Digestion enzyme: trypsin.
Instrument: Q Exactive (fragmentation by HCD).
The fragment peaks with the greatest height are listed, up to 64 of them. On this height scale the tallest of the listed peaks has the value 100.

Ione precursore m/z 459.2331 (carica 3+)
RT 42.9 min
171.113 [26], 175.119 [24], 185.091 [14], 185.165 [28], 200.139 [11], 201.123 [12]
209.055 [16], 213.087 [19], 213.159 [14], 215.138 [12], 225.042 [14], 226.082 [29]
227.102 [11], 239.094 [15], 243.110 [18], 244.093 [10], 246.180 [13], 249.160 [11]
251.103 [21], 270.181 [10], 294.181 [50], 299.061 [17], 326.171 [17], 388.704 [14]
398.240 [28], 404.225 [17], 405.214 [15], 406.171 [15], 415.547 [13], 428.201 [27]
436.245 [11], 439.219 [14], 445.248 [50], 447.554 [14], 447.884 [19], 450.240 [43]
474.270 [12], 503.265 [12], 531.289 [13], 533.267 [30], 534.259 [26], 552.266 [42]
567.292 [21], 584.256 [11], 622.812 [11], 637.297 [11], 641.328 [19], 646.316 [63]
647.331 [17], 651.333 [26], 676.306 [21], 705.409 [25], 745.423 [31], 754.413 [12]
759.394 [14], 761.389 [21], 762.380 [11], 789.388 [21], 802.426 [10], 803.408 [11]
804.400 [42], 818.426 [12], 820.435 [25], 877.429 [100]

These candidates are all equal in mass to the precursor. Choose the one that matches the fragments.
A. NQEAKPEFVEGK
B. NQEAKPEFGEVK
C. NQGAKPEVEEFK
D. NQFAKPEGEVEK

Final answer: C, NQGAKPEVEEFK. Matched ions (b and y): 2 for A, 3 for B, 9 for C and 2 for D.

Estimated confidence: high
Peaks accounted for: 226.082 b2-NH3 | 243.110 b2 | 294.181 y2 | 326.171 y5²⁺ | 405.214 y3-H2O | 439.219 y7²⁺ | 503.265 y8²⁺ | 534.259 y4-H2O | 552.266 y4 | 567.292 y10²⁺ | 584.256 internal PEVEE | 622.812 y11-NH3²⁺ | 651.333 y5 | 877.429 y7